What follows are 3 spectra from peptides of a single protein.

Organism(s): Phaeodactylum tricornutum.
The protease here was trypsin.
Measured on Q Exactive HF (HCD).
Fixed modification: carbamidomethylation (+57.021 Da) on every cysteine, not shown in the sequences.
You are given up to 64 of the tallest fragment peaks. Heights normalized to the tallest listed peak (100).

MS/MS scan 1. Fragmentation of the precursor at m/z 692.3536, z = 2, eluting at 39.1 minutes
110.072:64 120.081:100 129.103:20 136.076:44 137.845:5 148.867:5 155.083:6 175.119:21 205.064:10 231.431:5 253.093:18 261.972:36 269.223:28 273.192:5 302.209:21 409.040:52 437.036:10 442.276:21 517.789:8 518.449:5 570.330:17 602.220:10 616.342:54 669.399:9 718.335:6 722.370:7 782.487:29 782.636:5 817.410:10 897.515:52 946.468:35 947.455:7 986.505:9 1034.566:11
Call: DAYHDLVQPAVR
Confidence in the match: secure, 99%
Not ruled out: none found
Fragment annotation: {"imm H": 110.072, "imm Y": 136.076, "y1+": 175.119, "y4+": 442.276, "y9++": 517.789, "y5+": 570.330, "b5+": 602.220, "y6+": 669.399, "y7+": 782.487, "y8+": 897.515, "y9+": 1034.566}

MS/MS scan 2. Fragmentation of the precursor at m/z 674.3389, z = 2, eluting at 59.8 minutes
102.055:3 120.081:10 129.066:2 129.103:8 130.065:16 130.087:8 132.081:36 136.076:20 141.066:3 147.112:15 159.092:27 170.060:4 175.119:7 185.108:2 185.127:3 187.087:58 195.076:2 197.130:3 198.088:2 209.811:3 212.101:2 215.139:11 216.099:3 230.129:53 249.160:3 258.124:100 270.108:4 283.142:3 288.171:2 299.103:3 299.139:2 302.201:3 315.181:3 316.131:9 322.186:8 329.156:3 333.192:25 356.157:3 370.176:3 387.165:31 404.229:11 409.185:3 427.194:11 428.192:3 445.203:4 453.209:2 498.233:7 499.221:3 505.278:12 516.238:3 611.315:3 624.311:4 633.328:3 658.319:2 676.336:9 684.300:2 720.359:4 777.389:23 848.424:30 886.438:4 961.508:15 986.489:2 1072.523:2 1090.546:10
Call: AWEIAGSQTAWK
Confidence in the match: secure, 99%
Not ruled out: none found
Fragment annotation: {"imm E": 102.055, "int(AG)": 129.066, "y1-H2O+": 129.103, "y1-NH3+": 130.087, "y1+": 147.112, "imm W": 159.092, "int(IA)": 185.127, "int(SQ-H2O)": 198.088, "int(SQ)": 216.099, "a2+": 230.129, "b2+": 258.124, "y2-H2O+": 315.181, "int(WE)": 316.131, "y2+": 333.192, "b3+": 387.165, "y3+": 404.229, "y4+": 505.278, "y5+": 633.328, "y6+": 720.359, "y7+": 777.389, "y8+": 848.424, "y9+": 961.508, "y10-H2O+": 1072.523, "y10+": 1090.546}

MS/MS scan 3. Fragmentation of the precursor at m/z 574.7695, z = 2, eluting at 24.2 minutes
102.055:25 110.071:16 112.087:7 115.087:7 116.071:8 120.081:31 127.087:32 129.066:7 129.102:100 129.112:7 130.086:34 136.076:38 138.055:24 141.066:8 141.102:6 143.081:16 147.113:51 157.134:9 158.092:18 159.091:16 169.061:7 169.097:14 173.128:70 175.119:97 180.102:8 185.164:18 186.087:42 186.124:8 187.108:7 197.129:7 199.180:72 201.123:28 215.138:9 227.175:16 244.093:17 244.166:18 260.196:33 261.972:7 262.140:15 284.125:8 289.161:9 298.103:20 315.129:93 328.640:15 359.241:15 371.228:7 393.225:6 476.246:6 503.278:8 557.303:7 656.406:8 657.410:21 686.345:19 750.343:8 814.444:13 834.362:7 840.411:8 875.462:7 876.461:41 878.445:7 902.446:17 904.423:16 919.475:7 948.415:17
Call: SLNEETWNR
Confidence in the match: probable, 95%
Not ruled out: none found
Fragment annotation: {"imm E": 102.055, "imm R-NH3": 112.087, "imm R": 129.112, "y1-NH3+": 158.092, "imm W": 159.091, "a2+": 173.128, "y1+": 175.119, "b2+": 201.123, "y2+": 289.161, "y6+": 834.362, "y7+": 948.415}

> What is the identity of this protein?
NAD-dependent epimerase/dehydratase domain-containing protein (PTTT1_LOCUS32753, A0A8J9S9Z5).

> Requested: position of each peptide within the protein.
DAYHDLVQPAVR (103-114), SLNEETWNR (155-163), AWEIAGSQTAWK (183-194).

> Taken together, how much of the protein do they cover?
In residues: 33 of 358, or 9%.